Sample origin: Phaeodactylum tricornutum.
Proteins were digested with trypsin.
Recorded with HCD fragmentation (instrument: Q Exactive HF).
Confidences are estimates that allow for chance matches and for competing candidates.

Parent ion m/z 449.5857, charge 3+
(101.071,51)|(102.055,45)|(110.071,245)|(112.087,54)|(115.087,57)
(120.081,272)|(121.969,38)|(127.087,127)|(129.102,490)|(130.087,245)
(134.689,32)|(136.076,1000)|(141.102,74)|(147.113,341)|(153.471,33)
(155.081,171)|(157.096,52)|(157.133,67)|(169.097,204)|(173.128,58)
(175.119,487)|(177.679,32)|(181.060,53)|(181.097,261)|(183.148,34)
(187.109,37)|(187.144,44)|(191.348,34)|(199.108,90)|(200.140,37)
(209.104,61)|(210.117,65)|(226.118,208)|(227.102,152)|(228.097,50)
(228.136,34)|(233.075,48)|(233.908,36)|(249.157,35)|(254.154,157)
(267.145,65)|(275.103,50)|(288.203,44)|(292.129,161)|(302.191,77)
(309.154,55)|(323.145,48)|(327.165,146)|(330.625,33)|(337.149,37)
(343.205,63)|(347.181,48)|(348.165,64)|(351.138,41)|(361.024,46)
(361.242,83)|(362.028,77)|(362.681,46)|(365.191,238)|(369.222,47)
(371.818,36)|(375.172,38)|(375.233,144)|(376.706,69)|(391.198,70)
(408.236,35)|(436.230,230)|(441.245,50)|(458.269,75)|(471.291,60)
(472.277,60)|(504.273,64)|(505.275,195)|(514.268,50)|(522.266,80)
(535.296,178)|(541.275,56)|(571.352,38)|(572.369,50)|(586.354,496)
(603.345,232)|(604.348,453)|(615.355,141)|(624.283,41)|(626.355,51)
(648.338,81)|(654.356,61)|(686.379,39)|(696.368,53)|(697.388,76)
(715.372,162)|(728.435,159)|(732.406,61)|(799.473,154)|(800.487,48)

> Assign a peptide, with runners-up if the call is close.
LNHAVPEPQTLK (prob. 0.99)

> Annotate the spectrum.
147.113	y1 +K
361.242	y3 +TL
586.354	y5 +PQ
228.136	b2 +LN
365.191	b3 +H
436.230	b4 +A
535.296	b5 +V
129.102	y1-H2O
130.087	y1-NH3
471.291	y4-H2O
472.277	y4-NH3
697.388	y6-H2O
347.181	b3-H2O
348.165	b3-NH3
200.140	a2
408.236	a4
309.154	internal PQT-H2O
323.145	internal NHA
327.165	internal PQT
101.071	Imm-Q
102.055	Imm-E
110.071	Imm-H

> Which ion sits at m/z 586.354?
You are looking at y5 at m/z 586.354, which corresponds to the last 5 residues (PQTLK), charge 1+.

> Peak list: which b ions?
b2, b3, b4 and b5.

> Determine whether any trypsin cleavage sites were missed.
Missed sites: 0.